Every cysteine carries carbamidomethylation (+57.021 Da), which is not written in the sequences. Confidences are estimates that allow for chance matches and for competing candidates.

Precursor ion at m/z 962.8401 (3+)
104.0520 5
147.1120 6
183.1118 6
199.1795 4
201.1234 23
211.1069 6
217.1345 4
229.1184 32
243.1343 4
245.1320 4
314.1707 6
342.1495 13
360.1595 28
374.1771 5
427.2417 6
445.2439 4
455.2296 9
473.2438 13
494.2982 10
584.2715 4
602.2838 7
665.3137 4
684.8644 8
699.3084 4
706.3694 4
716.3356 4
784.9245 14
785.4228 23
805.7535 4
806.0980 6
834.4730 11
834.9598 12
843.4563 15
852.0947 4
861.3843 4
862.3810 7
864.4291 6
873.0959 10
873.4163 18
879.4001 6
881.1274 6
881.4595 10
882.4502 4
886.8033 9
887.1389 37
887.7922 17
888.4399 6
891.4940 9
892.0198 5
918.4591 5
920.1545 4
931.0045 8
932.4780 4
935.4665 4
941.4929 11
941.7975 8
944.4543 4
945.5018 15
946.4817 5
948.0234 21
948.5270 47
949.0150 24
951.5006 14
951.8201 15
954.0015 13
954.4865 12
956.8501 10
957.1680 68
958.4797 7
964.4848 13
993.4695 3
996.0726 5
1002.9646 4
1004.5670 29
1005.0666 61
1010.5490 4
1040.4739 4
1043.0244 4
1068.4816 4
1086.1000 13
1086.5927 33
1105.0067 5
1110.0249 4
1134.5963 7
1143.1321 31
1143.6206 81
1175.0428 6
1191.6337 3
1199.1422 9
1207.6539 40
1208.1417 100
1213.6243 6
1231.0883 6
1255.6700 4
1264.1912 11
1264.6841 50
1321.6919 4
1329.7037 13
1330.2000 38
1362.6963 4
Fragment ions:
* 104.0520 = M immonium
* 147.1120 = y1
* 201.1234 = a2
* 211.1069 = b2-H2O
* 229.1184 = b2
* 342.1495 = b3-H2O
* 360.1595 = b3
* 374.1771 = int(MLE)
* 455.2296 = b4-H2O
* 473.2438 = b4
* 494.2982 = y4
* 584.2715 = b5-H2O
* 602.2838 = b5
* 684.8644 = y12²⁺
* 699.3084 = b6-NH3
* 706.3694 = y6
* 716.3356 = b6
* 784.9245 = y14²⁺
* 785.4228 = y14²⁺ iso1
* 834.4730 = y7
* 861.3843 = b7-H2O
* 862.3810 = b7-NH3
* 879.4001 = b7
* 886.8033 = y23³⁺
* 948.0234 = y17²⁺
* 956.8501 = prec-H2O³⁺
* 957.1680 = prec-NH3³⁺
* 1004.5670 = y18²⁺
* 1005.0666 = y18²⁺ iso1
* 1086.1000 = y19²⁺
* 1134.5963 = y20-NH3²⁺
* 1143.1321 = y20²⁺
* 1199.1422 = y21-NH3²⁺
* 1207.6539 = y21²⁺
* 1255.6700 = y22-NH3²⁺
* 1264.1912 = y22²⁺
* 1329.7037 = y23²⁺
* 1330.2000 = y23²⁺ iso1
Match: EVMLENYINLVSIGYRGTKPDSLFK
Reliability: almost certain
Modifications: none
Formula: C131H208N32O39S
Monoisotopic mass: 2885.4997 Da
Intensity explained: 45%
Cleavages seen: 13 of 24
Observed mass: 2885.498 Da
Order taken from the database: E1-V2, N9-V11, S12-I13, G14-T18, P20-D21, S22-F24

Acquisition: Sample details: run type: standard. MS/MS fragmentation: HCD. These are synthetic peptides, not a digest.